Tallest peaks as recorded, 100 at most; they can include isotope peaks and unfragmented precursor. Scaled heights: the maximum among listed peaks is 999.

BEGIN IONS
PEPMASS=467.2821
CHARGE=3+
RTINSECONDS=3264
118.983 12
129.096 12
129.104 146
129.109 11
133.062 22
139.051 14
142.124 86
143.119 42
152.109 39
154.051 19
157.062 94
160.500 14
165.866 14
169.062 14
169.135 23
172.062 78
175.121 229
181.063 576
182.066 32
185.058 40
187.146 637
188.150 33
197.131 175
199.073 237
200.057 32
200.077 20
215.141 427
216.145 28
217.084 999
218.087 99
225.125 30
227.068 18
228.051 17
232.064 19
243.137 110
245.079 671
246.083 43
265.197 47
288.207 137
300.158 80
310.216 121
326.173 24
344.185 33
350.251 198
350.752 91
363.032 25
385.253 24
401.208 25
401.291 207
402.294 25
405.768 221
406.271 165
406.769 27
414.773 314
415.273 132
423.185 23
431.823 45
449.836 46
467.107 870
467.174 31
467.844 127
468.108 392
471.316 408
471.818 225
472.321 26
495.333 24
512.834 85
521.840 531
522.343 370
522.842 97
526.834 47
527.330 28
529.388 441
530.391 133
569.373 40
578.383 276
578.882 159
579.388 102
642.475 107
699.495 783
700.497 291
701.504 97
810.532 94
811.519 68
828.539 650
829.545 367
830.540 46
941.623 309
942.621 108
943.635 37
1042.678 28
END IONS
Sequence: [Carbamyl]-NSLTLEAVKRLI
Estimated confidence: high
Runners-up: none in contention
Mods: carbamylation on the N-terminus; Molecular formula: C61H110N18O19; Calculated mass: 1398.8195 Da; Precursor error: +3.6 ppm; Share of listed intensity explained: 60%; Bonds covered: 7 of 11; Neutral mass: 1398.824 Da; Stretches of unproven order: N1-S2, A7-V8, R10-I12
Fragment matches: {"187.146": "int LT-CO", "188.150": "int LT-CO isotope", "197.131": "int LT-H2O", "215.141": "int LT", "216.145": "int LT isotope", "225.125": "int LE-H2O", "243.137": "int LE", "265.197": "y4^2+", "300.158": "int EAV", "326.173": "int TLE-H2O", "344.185": "int TLE", "350.251": "y6^2+", "350.752": "y6^2+ isotope", "401.291": "y3", "402.294": "y3 isotope", "405.768": "y7-H2O^2+", "406.271": "y7-H2O^2+ isotope", "406.769": "y7-H2O^2+ 2nd isotope", "414.773": "y7^2+", "415.273": "y7^2+ isotope", "471.316": "y8^2+", "471.818": "y8^2+ isotope", "472.321": "y8^2+ 2nd isotope", "512.834": "y9-H2O^2+", "521.840": "y9^2+", "522.343": "y9^2+ isotope", "522.842": "y9^2+ 2nd isotope", "529.388": "y4", "530.391": "y4 isotope", "569.373": "y10-H2O^2+", "578.383": "y10^2+", "578.882": "y10^2+ isotope", "579.388": "y10^2+ 2nd isotope", "699.495": "y6", "700.497": "y6 isotope", "701.504": "y6 2nd isotope", "810.532": "y7-H2O", "811.519": "y7-NH3", "828.539": "y7", "829.545": "y7 isotope", "941.623": "y8", "942.621": "y8 isotope", "1042.678": "y9"}

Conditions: Material from Homo sapiens was analysed. Fragmentation: HCD.